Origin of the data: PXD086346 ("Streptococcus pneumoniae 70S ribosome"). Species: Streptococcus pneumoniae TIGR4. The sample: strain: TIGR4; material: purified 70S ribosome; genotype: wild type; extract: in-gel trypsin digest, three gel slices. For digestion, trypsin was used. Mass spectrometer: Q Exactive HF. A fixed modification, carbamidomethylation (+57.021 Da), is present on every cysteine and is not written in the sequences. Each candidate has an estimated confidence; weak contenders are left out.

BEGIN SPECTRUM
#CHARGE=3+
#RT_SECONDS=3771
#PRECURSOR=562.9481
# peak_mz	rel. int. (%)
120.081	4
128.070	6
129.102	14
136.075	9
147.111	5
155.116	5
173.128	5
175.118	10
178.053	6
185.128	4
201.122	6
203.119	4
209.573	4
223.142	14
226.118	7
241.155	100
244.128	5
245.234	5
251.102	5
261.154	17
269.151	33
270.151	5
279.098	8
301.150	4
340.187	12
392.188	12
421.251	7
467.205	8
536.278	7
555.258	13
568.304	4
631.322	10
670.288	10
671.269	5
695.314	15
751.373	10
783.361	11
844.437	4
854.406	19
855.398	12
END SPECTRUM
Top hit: RYM[+15.9949]IDLQSQDFVR
Match probability: 99%
Elemental formula: C73H115N21O23S | Precursor error: +1.7 ppm | Backbone bonds with an ion: 6 of 12 | Source protein: Oligopeptide transport system permease protein AmiC (amiC, P0A4M7) | Location: 381-393 | Species: Streptococcus pneumoniae
Fragment ions:
175.118,y1
421.251,y3
536.278,y4
751.373,y6
467.205,b3
695.314,b5
120.081,imm F
136.075,imm Y